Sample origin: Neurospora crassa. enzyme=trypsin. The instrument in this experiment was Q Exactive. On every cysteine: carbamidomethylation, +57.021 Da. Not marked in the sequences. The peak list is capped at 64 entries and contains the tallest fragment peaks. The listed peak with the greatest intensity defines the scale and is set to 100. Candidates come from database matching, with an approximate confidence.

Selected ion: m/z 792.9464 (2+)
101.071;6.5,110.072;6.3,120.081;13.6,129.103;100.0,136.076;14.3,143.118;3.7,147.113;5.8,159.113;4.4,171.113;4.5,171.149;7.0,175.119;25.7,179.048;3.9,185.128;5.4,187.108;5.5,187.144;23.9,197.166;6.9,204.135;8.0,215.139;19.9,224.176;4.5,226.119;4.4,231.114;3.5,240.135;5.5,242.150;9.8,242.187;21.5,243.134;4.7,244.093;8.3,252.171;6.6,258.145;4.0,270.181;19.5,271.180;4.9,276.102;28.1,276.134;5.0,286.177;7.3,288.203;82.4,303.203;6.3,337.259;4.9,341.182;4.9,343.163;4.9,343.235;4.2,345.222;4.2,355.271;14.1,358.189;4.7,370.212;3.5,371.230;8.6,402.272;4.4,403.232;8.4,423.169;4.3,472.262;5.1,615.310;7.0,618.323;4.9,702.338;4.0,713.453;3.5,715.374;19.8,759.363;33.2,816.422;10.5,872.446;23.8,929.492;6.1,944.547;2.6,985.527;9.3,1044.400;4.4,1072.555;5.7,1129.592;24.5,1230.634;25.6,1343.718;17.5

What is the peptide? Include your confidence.
#1 IKLTGSLIGSPDDIR | strong, 90%

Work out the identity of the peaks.
y1 = 175.119, y2 = 288.203, y3 = 403.232, y5 = 615.310, y6 = 702.338, y7 = 759.363, y8 = 872.446, y9 = 985.527, y10 = 1072.555, y11 = 1129.592, y12 = 1230.634, y13 = 1343.718, b2 = 242.187, b3 = 355.271, b7 = 713.453, y2-NH3 = 271.180, b2-H2O = 224.176, b3-H2O = 337.259, int IG-CO = 143.118, int IG = 171.113, int LT-CO = 187.144, int LT = 215.139, int GSL-H2O = 240.135, int GSL = 258.145, int KLT = 343.235, int GSLI = 371.230

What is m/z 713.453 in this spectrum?
At m/z 713.453 the ion is b7, which denotes the first 7 residues (IKLTGSL), charge 1+.

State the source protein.
alcohol dehydrogenase (NADP(+)) (NCU08402, Q7SC51), residues 303 to 317.

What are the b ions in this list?
b2, b3 and b7.

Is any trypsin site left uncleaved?
Cleavage did not occur after K2; the total is 1.